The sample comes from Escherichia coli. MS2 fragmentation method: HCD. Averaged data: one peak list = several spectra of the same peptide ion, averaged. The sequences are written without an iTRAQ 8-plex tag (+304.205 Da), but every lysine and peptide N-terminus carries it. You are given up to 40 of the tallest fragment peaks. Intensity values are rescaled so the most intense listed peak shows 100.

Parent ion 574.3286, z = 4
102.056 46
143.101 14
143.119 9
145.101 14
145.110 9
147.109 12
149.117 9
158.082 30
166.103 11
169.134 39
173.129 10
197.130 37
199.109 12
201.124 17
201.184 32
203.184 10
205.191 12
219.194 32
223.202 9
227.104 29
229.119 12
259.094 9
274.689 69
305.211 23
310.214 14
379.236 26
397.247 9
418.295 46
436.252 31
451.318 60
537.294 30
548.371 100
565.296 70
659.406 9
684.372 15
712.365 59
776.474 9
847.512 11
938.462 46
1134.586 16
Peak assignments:
451.32	y1
548.37	y2
274.69	y2++
776.47	y4
847.51	y5
436.25	b1
565.30	b2
712.37	b3
938.46	b5
1134.59	b7
659.41	y3-H2O
537.29	a2
684.37	a3
169.13	int. PV-CO
173.13	int. IS-CO
197.13	int. PV
199.11	int. PE-CO
201.12	int. IS
227.10	int. PE
229.12	int. VE
310.21	int. PVI
397.25	int. PVIS
102.06	immonium E
305.21	cleaved tag
Peptide call: MEFPEPVISIAVEPK (prob. 99%)
Modifications: only the fixed ones; Molecular formula: C92[13C]14H172N22[15N]2O29S; Bonds covered: 9 of 14; Residues whose order the peaks leave open: P4-E5, P6-V7, I8-I10, V12-E13